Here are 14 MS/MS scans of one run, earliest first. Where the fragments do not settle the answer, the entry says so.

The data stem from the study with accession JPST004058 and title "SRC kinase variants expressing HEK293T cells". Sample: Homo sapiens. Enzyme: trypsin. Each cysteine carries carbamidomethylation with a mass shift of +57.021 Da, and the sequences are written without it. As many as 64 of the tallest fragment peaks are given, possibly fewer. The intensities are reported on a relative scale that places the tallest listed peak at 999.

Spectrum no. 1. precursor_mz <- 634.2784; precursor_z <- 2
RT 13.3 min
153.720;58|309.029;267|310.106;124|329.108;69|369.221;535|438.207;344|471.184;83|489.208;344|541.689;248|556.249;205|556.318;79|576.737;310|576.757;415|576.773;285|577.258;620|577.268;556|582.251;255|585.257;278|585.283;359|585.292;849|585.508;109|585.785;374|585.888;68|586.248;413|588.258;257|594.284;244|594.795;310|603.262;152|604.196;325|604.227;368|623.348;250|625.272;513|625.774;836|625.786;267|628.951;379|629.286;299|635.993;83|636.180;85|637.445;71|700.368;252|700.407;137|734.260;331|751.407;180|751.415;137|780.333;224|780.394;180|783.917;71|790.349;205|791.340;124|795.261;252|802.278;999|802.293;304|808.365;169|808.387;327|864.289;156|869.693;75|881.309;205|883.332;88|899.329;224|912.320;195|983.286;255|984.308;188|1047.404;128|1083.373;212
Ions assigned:
- 369.22: y3
- 780.33: y6
- 576.76: y9²⁺
- 802.28: b6
- 899.33: b7
- 471.18: b4-NH3
- 881.31: b7-H2O
- 585.29: p-H3PO4²⁺
- 625.27: p-H2O²⁺
Proposed peptide: DTRDY[+79.9663]APPPR [90%]

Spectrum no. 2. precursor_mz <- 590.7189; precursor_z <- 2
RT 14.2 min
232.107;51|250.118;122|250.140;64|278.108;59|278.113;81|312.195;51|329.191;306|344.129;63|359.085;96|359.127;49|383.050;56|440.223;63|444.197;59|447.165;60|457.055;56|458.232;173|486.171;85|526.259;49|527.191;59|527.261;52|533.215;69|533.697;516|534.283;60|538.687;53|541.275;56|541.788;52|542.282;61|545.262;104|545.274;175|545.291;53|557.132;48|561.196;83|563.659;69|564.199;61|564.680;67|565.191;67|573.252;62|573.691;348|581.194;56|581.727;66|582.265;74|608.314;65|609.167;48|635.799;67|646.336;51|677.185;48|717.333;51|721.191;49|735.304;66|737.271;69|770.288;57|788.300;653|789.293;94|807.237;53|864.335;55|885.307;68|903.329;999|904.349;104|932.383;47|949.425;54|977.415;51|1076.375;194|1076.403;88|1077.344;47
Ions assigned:
- 329.19: y3
- 458.23: y4
- 545.26: y5
- 788.30: y6
- 903.33: y7
- 533.70: y8²⁺
- 278.11: b2
- 440.22: y4-H2O
- 527.26: y5-H2O
- 770.29: y6-H2O
- 885.31: y7-H2O
- 250.12: a2
Proposed peptide: NYDY[+79.9663]SEPGR [98%]

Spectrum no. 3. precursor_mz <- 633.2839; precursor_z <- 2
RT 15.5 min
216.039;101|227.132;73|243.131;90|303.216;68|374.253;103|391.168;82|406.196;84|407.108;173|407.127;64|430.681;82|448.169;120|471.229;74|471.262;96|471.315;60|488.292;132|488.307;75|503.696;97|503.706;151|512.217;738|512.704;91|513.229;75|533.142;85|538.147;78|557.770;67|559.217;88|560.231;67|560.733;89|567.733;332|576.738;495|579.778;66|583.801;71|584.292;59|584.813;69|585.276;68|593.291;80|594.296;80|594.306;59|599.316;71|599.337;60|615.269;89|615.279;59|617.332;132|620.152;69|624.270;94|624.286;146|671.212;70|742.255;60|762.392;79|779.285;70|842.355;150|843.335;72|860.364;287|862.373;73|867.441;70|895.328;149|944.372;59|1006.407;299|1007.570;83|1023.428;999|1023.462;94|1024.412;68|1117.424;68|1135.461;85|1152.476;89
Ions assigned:
- 303.22: y2
- 374.25: y3
- 488.29: y4
- 617.33: y5
- 860.36: y6
- 430.68: y6²⁺
- 1023.43: y7
- 512.22: y7²⁺
- 1152.48: y8
- 576.74: y8²⁺
- 243.13: b2
- 406.20: b3
- 560.23: b8²⁺
- 471.26: y4-NH3
- 599.32: y5-H2O
- 842.36: y6-H2O
- 843.34: y6-NH3
- 1006.41: y7-NH3
- 503.71: y7-NH3²⁺
- 1135.46: y8-NH3
- 567.73: y8-H2O²⁺
- 584.29: p-H3PO4²⁺
- 624.27: p-H2O²⁺
- 471.23: ENAR internal
- 216.04: imm. Y(ph)
- 560.73: b8²⁺ iso1
Proposed peptide: LEYY[+79.9663]ENARK [99%]

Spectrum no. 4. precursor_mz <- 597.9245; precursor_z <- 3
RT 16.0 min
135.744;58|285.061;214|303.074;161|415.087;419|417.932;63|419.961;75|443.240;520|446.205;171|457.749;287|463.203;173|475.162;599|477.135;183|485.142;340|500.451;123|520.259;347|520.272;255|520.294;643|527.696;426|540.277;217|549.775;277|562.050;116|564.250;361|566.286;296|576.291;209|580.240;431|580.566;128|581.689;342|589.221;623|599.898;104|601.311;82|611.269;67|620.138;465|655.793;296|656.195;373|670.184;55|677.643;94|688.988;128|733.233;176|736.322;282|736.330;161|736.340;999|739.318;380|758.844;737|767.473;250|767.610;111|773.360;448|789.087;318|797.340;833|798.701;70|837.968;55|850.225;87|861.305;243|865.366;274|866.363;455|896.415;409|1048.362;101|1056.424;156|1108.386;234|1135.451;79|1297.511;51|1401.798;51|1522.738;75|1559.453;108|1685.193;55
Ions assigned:
- 520.27: y4
- 736.34: y6
- 739.32: y11²⁺
- 540.28: b5
- 1056.42: b8
Proposed peptide: AQDKPY[+79.9663]ICTDCGKR [90%]

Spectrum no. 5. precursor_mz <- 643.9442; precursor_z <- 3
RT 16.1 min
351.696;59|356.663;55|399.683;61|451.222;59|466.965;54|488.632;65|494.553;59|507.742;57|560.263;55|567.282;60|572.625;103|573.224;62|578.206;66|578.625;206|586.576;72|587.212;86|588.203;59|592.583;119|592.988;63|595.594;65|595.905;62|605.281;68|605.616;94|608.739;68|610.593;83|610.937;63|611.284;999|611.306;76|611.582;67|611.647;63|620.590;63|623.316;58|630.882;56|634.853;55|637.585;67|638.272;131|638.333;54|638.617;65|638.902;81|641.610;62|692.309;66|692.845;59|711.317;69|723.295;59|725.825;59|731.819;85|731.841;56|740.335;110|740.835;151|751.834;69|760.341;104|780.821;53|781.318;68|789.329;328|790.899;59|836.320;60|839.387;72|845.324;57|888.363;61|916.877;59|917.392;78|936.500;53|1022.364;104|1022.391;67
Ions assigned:
- 711.32: y6
- 399.68: y7²⁺
- 1022.36: y9
- 789.33: y15²⁺
- 888.36: y17²⁺
- 592.58: y17³⁺
- 916.88: y18²⁺
- 781.32: y7-NH3
- 740.34: y15-H3PO4²⁺
- 780.82: y15-NH3²⁺
- 839.39: y17-H3PO4²⁺
- 611.28: p-H3PO4³⁺
- 638.27: p-NH3³⁺
- 740.84: y15-H3PO4²⁺ iso1
Proposed peptide: PGPTPSGTNVGS[+79.9663]SGRS[+79.9663]PSK [25%]; or PGPTPSGTNVGSS[+79.9663]GRS[+79.9663]PSK [25%]; or PGPTPSGTNVGS[+79.9663]SGRSPS[+79.9663]K [10%]; or PGPTPSGTNVGSS[+79.9663]GRSPS[+79.9663]K [10%]
These differ only in where the modification sits.

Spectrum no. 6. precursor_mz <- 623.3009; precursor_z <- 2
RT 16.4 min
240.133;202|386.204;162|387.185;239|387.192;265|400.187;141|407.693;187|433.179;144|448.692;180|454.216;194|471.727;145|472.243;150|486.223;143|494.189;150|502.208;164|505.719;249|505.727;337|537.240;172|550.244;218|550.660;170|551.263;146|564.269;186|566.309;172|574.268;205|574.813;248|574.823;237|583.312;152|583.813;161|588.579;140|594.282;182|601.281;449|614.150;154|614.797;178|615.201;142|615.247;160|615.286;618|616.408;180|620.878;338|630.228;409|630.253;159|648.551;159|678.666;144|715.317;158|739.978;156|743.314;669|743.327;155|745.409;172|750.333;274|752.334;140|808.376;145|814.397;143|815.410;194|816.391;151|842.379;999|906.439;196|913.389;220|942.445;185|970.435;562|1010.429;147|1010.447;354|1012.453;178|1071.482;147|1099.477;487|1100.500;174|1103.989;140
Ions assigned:
- 745.41: y6
- 630.23: b4
- 743.31: b5
- 842.38: b6
- 970.44: b7
- 1099.48: b8
- 550.24: b8²⁺
- 386.20: y3-H2O
- 387.19: y3-NH3
- 715.32: a5
- 942.45: a7
- 1071.48: a8
Proposed peptide: TY[+79.9663]REIVQEK [99%]

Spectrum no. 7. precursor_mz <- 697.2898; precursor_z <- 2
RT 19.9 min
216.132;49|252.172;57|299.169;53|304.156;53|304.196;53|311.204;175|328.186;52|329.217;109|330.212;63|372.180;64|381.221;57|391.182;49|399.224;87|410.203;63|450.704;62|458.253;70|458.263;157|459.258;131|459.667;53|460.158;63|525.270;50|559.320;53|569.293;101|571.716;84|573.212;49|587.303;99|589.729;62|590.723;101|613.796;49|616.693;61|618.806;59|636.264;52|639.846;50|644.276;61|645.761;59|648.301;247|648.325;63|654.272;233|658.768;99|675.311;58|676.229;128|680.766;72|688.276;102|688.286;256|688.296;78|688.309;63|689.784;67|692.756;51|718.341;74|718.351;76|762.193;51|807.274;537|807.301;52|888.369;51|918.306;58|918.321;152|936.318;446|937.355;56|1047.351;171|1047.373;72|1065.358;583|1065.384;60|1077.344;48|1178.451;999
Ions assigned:
- 304.16: y2
- 676.23: y4
- 807.27: y5
- 936.32: y6
- 1065.36: y7
- 1178.45: y8
- 589.73: y8²⁺
- 216.13: b2
- 329.22: b3
- 458.26: b4
- 587.30: b5
- 718.34: b6
- 918.31: y6-H2O
- 1047.35: y7-H2O
- 311.20: b3-H2O
- 569.29: b5-H2O
- 648.30: p-H3PO4²⁺
- 688.29: p-H2O²⁺
Proposed peptide: SKLEEMY[+79.9663]EER [99%]

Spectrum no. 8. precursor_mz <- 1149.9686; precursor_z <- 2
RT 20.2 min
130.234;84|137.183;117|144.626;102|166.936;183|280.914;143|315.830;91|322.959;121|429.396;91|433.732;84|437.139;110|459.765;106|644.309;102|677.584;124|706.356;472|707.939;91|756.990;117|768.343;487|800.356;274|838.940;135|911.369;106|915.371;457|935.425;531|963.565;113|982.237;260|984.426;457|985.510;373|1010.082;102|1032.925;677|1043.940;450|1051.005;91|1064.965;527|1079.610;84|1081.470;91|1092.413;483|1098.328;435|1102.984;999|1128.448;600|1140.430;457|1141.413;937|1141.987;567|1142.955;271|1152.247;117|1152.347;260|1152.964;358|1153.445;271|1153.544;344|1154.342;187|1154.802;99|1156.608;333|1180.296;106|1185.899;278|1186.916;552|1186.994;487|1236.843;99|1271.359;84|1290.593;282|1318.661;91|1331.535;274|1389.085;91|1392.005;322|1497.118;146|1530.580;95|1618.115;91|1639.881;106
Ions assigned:
- 800.36: y8
- 1331.54: y13
- 984.43: y20²⁺
- 911.37: b9
- 1290.59: y14-H3PO4
- 935.43: y20-H3PO4²⁺
- 1032.93: y21-H2O²⁺
Proposed peptide: SEDPPGQEAGSEEEGSSAS[+79.9663]GLAK [40%]; or SEDPPGQEAGSEEEGSS[+79.9663]ASGLAK [10%]; or SEDPPGQEAGSEEEGS[+79.9663]SASGLAK [5%]
These differ only in where the modification sits.

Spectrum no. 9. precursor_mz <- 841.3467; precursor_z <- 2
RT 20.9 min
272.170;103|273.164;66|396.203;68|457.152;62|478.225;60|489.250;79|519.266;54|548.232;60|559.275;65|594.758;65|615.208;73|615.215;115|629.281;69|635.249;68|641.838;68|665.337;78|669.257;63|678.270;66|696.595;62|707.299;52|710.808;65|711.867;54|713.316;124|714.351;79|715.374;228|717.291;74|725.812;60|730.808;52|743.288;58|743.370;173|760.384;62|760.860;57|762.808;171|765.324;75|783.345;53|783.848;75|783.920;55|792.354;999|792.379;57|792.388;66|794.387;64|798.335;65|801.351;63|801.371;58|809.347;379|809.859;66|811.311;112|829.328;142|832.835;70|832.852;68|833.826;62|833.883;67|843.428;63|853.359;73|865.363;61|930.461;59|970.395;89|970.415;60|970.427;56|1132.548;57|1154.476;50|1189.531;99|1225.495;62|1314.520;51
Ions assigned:
- 272.17: y2
- 853.36: y7
- 594.76: y10²⁺
- 678.27: y11²⁺
- 829.33: b8
- 629.28: y11-H3PO4²⁺
- 669.26: y11-H2O²⁺
- 713.32: y13-H3PO4²⁺
- 811.31: b8-H2O
- 1225.50: b12-H2O
- 792.35: p-H3PO4²⁺
- 832.84: p-NH3²⁺
Proposed peptide: SAPAS[+79.9663]PTHPGLM[+15.9949]S[+79.9663]PR [75%]; or SAPASPT[+79.9663]HPGLM[+15.9949]S[+79.9663]PR [10%]
These differ only in where the modification sits.

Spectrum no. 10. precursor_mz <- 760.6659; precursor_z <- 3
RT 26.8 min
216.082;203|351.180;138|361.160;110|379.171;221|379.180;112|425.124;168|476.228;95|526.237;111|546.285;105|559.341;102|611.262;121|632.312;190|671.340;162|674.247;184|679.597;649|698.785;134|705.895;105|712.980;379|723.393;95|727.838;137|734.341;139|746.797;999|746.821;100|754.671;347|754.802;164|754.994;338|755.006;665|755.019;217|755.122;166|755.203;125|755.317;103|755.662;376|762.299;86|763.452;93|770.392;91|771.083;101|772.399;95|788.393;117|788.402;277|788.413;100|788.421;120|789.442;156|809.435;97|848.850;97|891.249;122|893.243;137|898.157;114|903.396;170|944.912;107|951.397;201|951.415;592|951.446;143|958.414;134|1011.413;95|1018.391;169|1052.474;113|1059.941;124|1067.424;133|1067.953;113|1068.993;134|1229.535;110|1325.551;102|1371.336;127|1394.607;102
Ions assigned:
- 526.24: y8²⁺
- 746.80: y11²⁺
- 951.42: y16²⁺
- 379.17: b4
- 476.23: b5
- 632.31: b7
- 788.40: b9
- 1229.54: b12
- 361.16: b4-H2O
- 770.39: b9-H2O
- 754.67: p-H2O³⁺
- 754.99: p-NH3³⁺
- 755.01: p-H2O³⁺ iso1
Proposed peptide: GSPHPGVGVPTY[+79.9663]Y[+79.9663]NHPEALK [85%]; or GSPHPGVGVPT[+79.9663]YY[+79.9663]NHPEALK [5%]
These differ only in where the modification sits.

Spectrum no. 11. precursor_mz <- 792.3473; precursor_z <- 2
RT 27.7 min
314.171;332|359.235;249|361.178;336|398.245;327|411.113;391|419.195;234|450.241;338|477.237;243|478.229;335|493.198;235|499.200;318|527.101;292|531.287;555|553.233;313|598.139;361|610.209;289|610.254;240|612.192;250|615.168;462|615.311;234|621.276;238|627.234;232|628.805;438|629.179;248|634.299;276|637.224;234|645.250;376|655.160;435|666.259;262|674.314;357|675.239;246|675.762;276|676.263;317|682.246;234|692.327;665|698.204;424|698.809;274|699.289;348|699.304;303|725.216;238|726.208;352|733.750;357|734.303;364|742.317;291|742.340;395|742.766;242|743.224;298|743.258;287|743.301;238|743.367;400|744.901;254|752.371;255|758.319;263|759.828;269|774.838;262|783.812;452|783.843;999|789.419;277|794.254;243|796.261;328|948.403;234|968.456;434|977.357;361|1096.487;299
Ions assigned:
- 361.18: y3
- 531.29: y5
- 553.23: b5
- 796.26: b6
- 743.37: p-H3PO4²⁺
- 783.84: p-NH3²⁺
Proposed peptide: SHDNVY[+79.9663]SLGGLEGR [80%]

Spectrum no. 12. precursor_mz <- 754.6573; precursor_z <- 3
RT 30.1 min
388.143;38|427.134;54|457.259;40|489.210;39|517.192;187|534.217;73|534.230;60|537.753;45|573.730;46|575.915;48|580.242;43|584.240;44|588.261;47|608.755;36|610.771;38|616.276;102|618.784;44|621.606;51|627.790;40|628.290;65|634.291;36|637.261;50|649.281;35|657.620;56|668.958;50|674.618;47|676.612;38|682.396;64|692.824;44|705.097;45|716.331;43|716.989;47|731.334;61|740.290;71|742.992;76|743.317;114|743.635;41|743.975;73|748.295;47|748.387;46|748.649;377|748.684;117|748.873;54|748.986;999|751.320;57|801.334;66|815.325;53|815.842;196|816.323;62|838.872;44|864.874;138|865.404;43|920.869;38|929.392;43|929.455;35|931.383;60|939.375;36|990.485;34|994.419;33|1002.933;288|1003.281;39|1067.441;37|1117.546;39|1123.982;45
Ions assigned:
- 627.79: y11²⁺
- 815.33: y14²⁺
- 864.87: y15²⁺
- 929.39: y16²⁺
- 1002.93: y17²⁺
- 668.96: y17³⁺
- 1067.44: y18²⁺
- 534.22: b4
- 608.76: b10²⁺
- 637.26: b11²⁺
- 457.26: y4-H2O
- 618.78: y11-H2O²⁺
- 920.87: y16-NH3²⁺
- 994.42: y17-NH3²⁺
- 388.14: b3-NH3
- 517.19: b4-NH3
- 748.65: p-H2O³⁺
- 748.99: p-NH3³⁺
Proposed peptide: QEFEVMEDHAGTY[+79.9663]GLGDRK [85%]

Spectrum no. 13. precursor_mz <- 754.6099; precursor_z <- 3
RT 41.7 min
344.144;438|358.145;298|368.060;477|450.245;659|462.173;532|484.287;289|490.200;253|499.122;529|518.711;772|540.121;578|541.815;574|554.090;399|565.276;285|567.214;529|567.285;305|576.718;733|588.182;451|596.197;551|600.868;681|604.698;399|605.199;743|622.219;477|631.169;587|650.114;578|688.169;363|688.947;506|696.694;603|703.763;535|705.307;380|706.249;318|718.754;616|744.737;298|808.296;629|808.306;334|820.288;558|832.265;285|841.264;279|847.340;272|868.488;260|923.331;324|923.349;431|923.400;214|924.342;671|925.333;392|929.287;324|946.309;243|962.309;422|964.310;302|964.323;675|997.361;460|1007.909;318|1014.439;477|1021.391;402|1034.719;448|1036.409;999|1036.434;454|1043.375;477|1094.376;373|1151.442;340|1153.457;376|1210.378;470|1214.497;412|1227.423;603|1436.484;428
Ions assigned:
- 450.25: y3
- 565.28: y4
- 808.31: y5
- 923.33: y6
- 462.17: y6²⁺
- 1036.41: y7
- 518.71: y7²⁺
- 1151.44: y8
- 490.20: b5
- 964.31: b9
- 567.21: y8-H2O²⁺
- 1043.38: y16-H2O²⁺
- 946.31: b9-H2O
- 1436.48: b13-H2O
- 344.14: DLD internal
Proposed peptide: SAAEMY[+79.9663]GSSFDLDY[+79.9663]DFQR [85%]

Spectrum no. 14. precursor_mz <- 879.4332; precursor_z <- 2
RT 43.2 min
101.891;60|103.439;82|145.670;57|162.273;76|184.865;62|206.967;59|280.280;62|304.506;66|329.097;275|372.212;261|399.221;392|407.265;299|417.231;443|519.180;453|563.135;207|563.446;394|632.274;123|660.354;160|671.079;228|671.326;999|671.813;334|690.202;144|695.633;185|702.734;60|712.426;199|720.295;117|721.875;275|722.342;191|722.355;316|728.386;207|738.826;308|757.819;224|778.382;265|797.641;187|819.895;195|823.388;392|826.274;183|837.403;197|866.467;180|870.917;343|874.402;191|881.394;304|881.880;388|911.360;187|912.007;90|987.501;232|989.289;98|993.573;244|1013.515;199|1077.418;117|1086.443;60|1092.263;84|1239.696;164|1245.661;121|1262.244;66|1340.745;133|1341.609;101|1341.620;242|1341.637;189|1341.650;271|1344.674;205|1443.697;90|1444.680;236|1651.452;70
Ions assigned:
- 519.18: y3
- 632.27: y4
- 874.40: y6
- 1341.64: y10
- 671.33: y10²⁺
- 778.38: y12²⁺
- 417.23: b4
- 1013.52: b9
- 1239.70: b11
- 819.90: y13-H2O²⁺
- 399.22: b4-H2O
- 866.47: b8-H2O
- 870.92: p-NH3²⁺
Proposed peptide: TTITPEQLEILY[+79.9663]EK [90%]